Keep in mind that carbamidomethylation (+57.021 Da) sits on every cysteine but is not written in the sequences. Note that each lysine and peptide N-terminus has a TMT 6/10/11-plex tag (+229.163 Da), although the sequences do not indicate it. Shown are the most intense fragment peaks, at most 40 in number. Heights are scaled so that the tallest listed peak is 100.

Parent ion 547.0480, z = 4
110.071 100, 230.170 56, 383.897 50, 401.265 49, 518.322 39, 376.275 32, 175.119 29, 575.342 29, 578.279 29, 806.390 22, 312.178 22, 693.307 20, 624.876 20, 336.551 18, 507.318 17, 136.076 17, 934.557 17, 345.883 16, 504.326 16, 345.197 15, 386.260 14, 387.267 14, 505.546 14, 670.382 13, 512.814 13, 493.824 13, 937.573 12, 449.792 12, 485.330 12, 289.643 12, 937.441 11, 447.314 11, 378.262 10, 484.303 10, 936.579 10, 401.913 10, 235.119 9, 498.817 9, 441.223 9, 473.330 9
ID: DVKPHNVMIDHEHR
Estimated confidence: 0.99
PTMs: only the fixed ones; Formula: C89[13C]8H155N27[15N]2O26S; Precursor error: +0.0 ppm; Share of listed intensity explained: 64%; Cleavages seen: 12 of 13; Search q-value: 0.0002
Fragment matches:
175.119 → y_1 +R
312.178 → y_2 +H
441.223 → y_3 +E
578.279 → y_4 +H
289.643 → y_4^2
693.307 → y_5 +D
806.390 → y_6 +I
345.197 → b_1 +D
401.265 → b_3^2 +VK
449.792 → b_4^2 +P
518.322 → b_5^2 +H
345.883 → b_5^3
575.342 → b_6^2 +N
383.897 → b_6^3
624.876 → b_7^2 +V
235.119 → int(PH)
110.071 → imm H
230.170 → tag ion

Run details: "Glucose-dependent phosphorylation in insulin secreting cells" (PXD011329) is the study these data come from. Organism of origin: Rattus norvegicus. Proteolysis: trypsin. Source instrument: LTQ Orbitrap Elite.